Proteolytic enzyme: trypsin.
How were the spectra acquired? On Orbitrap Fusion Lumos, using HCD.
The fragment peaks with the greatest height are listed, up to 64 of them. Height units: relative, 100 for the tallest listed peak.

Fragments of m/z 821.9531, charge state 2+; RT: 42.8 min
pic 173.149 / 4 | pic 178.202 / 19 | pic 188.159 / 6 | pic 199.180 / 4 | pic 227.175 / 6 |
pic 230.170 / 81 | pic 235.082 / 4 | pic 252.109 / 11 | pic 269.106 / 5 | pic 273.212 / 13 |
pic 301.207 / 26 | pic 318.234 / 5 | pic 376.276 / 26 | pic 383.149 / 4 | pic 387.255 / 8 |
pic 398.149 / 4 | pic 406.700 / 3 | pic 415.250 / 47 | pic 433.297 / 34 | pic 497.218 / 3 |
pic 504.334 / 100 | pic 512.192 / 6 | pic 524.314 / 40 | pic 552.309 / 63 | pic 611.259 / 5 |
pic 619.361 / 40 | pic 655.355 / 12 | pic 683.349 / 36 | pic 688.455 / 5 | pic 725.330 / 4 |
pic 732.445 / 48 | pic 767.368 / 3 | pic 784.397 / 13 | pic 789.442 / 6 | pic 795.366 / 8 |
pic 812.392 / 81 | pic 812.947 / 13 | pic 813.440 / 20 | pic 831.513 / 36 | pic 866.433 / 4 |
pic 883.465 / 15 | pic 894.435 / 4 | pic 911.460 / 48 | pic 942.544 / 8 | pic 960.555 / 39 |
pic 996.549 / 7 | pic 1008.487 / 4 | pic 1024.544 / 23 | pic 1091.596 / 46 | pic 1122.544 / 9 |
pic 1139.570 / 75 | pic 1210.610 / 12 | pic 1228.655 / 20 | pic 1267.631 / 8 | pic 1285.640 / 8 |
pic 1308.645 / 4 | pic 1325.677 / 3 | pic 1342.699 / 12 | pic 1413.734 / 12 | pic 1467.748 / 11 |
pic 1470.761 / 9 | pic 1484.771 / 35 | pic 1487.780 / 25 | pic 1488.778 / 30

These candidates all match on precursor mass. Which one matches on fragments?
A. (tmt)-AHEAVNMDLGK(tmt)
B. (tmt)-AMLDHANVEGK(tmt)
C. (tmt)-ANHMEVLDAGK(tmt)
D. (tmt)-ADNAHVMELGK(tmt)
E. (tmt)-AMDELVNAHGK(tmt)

Select C ((tmt)-ANHMEVLDAGK(tmt)). Count of matched b and y ions: 6 for A, 6 for B, 21 for C, 6 for D and 6 for E.

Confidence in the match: firm
Annotation: 376.276 y1; 433.297 y2; 504.334 y3; 619.361 y4; 732.445 y5; 831.513 y6; 960.555 y7; 1091.596 y8; 1228.655 y9; 1342.699 y10; 301.207 b1; 415.250 b2; 552.309 b3; 683.349 b4; 812.392 b5; 406.700 b5 2+; 911.460 b6; 1024.544 b7; 1139.570 b8; 1210.610 b9; 1267.631 b10; 942.544 y7-H2O; 1325.677 y10-NH3; 795.366 b5-NH3; 894.435 b6-NH3; 1122.544 b8-NH3; 273.212 a1; 387.255 a2; 524.314 a3; 655.355 a4; 784.397 a5; 883.465 a6; 996.549 a7; 812.947 prec-H2O 2+; 813.440 prec-NH3 2+; 252.109 internal-NH; 269.106 internal-HM; 383.149 internal-NHM; 398.149 internal-HME; 497.218 internal-HMEV; 512.192 internal-NHME; 230.170 whole tag